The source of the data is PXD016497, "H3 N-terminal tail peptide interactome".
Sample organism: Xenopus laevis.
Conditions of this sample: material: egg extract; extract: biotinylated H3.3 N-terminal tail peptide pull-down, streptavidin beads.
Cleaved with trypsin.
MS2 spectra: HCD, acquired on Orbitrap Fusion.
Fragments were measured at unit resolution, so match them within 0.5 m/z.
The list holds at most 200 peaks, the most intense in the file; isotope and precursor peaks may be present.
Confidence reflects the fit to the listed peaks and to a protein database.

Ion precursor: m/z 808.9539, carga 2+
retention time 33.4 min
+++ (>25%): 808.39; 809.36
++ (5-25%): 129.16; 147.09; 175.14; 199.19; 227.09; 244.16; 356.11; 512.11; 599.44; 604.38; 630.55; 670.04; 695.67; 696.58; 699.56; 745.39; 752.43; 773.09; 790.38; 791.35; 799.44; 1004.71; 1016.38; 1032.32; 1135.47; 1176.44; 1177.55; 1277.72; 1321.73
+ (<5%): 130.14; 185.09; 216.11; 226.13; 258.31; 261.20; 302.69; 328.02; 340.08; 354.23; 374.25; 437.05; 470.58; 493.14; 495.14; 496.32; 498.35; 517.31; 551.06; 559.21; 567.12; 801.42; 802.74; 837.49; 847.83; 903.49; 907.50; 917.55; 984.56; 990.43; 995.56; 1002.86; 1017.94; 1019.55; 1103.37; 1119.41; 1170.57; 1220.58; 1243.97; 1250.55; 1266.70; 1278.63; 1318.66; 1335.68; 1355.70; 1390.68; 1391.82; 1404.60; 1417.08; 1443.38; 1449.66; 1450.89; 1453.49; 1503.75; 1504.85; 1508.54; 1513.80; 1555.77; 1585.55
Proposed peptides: {"LLLTGTEQFNQKPK": 0.50, "LLITGTEQFNQKPK": 0.50}
Neutral mass: 1615.893 Da
Explained peaks (best match):
ion	m/z
y1-H2O	129.16
y1	147.09
a2	199.19
y2-H2O	226.13
b2	227.09
y2	244.16
b3	340.08
y3-H2O	354.23
b5	498.35
b6	599.44
y13 2+	752.43
y9	1119.41
y10	1176.44
y10 13C	1177.55
y11	1277.72
y11 13C	1278.63
b12-H2O	1355.70
y12	1390.68
y12 13C	1391.82
y13	1503.75
y13 13C	1504.85